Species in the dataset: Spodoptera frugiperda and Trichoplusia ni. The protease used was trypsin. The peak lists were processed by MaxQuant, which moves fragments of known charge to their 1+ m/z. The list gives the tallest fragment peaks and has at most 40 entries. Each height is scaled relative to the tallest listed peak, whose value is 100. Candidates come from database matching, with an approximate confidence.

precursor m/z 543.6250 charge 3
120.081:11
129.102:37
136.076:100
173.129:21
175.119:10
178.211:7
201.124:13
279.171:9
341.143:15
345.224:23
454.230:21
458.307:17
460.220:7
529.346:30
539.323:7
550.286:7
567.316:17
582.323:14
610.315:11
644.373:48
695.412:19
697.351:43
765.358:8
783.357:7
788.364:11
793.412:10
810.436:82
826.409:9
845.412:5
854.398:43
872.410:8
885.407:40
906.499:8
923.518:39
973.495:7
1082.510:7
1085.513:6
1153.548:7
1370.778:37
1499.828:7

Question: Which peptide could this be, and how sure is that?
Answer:
1) EEADRLSALDALAVR (very strong)

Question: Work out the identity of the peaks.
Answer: y(1)+ (175.119), y(3)+ (345.224), y(4)+ (458.307), y(5)+ (529.346), y(6)+ (644.373), b(7)-H2O+ (783.357), b(8)-H2O+ (854.398), b(8)+ (872.410), b(10)-H2O+ (1082.510), b(11)-H2O+ (1153.548), y(13)+ (1370.778), y(14)+ (1499.828)

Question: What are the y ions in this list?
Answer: y1, y3, y4, y5, y6, y13 and y14.

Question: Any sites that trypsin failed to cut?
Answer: No cut occurred after R5, so the count is 1.